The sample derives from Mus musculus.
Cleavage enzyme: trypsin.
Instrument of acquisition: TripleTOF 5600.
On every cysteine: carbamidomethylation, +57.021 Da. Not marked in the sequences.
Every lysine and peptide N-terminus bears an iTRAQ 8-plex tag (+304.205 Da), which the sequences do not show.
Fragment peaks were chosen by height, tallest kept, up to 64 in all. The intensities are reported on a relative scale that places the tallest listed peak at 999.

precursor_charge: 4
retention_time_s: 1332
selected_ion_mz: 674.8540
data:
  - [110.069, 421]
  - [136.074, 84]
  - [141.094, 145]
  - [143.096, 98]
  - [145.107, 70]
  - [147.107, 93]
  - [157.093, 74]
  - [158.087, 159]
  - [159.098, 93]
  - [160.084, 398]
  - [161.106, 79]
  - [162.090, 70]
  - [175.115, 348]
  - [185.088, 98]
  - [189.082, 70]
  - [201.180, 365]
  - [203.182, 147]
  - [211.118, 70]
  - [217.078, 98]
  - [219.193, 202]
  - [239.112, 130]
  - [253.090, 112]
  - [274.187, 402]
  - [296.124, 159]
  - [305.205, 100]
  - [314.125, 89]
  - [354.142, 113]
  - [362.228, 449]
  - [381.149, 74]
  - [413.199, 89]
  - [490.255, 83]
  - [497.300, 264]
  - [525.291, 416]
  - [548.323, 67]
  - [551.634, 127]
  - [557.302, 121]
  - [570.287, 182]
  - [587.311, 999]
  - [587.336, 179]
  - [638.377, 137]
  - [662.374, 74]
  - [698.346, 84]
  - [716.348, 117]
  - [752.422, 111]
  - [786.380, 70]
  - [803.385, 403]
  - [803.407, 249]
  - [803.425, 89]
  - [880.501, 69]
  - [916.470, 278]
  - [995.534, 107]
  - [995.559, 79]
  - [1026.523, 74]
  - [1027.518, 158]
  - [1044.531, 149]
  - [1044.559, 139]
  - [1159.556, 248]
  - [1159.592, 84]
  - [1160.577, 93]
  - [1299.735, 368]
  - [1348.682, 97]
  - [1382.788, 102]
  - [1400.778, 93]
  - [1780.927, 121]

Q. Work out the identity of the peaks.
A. 110.07 is immonium H, 136.07 is immonium Y, 175.12 is y1, 211.12 is internal TH-CO, 239.11 is internal TH, 253.09 is internal HD, 274.19 is y2, 362.23 is b1, 381.15 is internal HDQ, 413.20 is internal PSEV, 490.26 is y4, 497.30 is a2, 525.29 is b2, 551.63 is b9³⁺, 570.29 is y5-NH3, 587.31 is y5, 638.38 is b3, 662.37 is internal NKD, 698.35 is y6-H2O, 716.35 is y6, 752.42 is b4, 803.39 is y7, 916.47 is y8, 1026.52 is y9-H2O, 1027.52 is y9-NH3, 1044.53 is y9, 1159.56 is y10, 1159.59 is y17-NH3²⁺, 1299.74 is b6, 1382.79 is b7-H2O, 1400.78 is b7, 1780.93 is b10

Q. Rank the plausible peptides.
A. GYLNKDTHDQLSEPSEVR (prob. 99%)

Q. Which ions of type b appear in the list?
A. b1, b2, b3, b4, b6, b7, b9 and b10.

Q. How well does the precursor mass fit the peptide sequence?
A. We calculate m/z 674.8579, so the error is -5.8 ppm.

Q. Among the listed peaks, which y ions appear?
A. y1, y2, y4, y5, y6, y7, y8, y9 and y10.

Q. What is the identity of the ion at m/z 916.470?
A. The identity of the m/z 916.470 peak is y8: the last 8 residues (LSEPSEVR), charge 1+.